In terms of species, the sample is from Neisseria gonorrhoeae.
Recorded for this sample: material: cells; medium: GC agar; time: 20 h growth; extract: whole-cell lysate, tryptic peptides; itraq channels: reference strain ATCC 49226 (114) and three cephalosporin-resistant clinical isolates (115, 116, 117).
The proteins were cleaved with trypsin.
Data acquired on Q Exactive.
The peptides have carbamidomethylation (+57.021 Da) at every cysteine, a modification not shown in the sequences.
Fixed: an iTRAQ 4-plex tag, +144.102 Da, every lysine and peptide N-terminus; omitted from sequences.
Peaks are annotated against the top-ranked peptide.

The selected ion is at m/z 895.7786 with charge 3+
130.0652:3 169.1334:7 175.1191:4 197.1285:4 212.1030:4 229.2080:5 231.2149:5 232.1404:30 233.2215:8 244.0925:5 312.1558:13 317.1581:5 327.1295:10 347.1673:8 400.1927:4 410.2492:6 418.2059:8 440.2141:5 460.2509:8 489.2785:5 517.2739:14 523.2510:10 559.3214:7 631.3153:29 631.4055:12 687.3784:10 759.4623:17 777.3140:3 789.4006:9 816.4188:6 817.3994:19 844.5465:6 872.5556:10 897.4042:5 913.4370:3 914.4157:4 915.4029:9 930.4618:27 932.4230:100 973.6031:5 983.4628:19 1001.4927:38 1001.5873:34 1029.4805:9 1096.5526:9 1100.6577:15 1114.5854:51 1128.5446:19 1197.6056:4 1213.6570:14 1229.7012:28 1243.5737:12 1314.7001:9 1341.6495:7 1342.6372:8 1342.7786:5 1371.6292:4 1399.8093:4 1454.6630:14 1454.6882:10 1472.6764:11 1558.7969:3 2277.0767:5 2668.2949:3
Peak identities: y1 at 175.12 | y2 at 232.14 | y3 at 347.17 | y4 at 460.25 | y5 at 559.32 | y6 at 687.38 | y7 at 816.42 | y8 at 930.46 | y9 at 1001.49 | y10 at 1114.59 | y11 at 1213.66 | y12 at 1314.70 | b2 at 317.16 | b3 at 418.21 | b4 at 517.27 | b5 at 631.32 | b6 at 817.40 | b7 at 932.42 | b8 at 1029.48 | b9 at 1128.54 | b10 at 1243.57 | b11 at 1371.63 | b12 at 1472.68 | y8-NH3 at 913.44 | b3-H2O at 400.19 | b7-H2O at 914.42 | b7-NH3 at 915.40 | b12-H2O at 1454.66 | a4 at 489.28 | a6 at 789.40 | internal-PV-CO at 169.13 | internal-PV at 197.13 | internal-DQ at 244.09 | internal-DPV at 312.16 | internal-PVDQ at 440.21
Assignment: N[Deamidated]GTVNWDPVDQTVLANEQVIDGR
Conf.: 0.98
Next best: n/a
Modifications: deamidation on N1
Chemical formula: C112[13C]3H181N32[15N]O41
Theoretical neutral mass: 2684.3164 Da
Share of listed intensity explained: 67%
Bonds covered: 21 of 22
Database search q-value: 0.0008
Source protein: Leucine--tRNA ligase (leuS, Q5FAJ3)
Measured neutral mass: 2684.314 Da
Order not shown by the fragments: N1-G2